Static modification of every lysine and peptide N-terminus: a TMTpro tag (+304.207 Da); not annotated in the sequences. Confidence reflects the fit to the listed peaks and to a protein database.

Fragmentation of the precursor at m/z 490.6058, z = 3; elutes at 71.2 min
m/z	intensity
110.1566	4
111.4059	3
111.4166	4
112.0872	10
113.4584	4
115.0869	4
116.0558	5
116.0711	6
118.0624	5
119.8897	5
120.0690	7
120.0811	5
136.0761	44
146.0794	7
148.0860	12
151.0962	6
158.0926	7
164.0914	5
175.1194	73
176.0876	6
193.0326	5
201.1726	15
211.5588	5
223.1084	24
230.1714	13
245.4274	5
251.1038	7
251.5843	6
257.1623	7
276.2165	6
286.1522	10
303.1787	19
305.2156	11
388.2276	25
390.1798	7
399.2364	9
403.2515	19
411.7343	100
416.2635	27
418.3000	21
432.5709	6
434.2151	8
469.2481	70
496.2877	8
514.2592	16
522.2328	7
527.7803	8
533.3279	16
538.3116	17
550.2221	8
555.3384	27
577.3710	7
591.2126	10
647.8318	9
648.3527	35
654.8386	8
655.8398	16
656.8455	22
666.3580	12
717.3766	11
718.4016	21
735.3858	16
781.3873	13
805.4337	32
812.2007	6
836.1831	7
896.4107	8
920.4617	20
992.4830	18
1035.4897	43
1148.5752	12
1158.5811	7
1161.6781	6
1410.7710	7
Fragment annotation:
- y1, 175.1194
- y2, 303.1787
- y3, 416.2635
- y6^2, 411.7343
- y7^2, 469.2481
- b1, 418.3000
- b2, 533.3279
- b3, 648.3527
- b4, 735.3858
- b6^2, 527.7803
- y1-NH3, 158.0926
- y2-NH3, 286.1522
- y3-NH3, 399.2364
- y4-NH3, 555.3384
- y5-NH3, 718.4016
- y6-NH3, 805.4337
- y7-NH3, 920.4617
- y8-NH3, 1035.4897
- b4-H2O, 717.3766
- internal-SY-CO, 223.1084
- internal-SY, 251.1038
- internal-DSYR, 522.2328
- immonium R-NH3, 112.0872
- immonium Y, 136.0761
- whole tag, 305.2156
Proposed peptide: LDDSYRLQR
Match confidence: 0.99
Modified residues: only the fixed ones | Formula: C57[13C]7H105N17[15N]2O20 | Calculated mass: 1468.7959 Da | Matched intensity: 61% | Species: Mus musculus | Measured neutral mass: 1468.796 Da | Residues the ladder does not order: Y5-R6

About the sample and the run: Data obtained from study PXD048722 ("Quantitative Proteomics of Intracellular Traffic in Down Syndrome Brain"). The sample material stems from Mus musculus. Conditions of this sample: strain: Ts65Dn x B6C3F1 offspring; material: cerebral cortex synaptic fraction; extract: Triton-insoluble synaptic fraction. Peptides were produced with trypsin as the protease. The mass spectrometer was Orbitrap Fusion.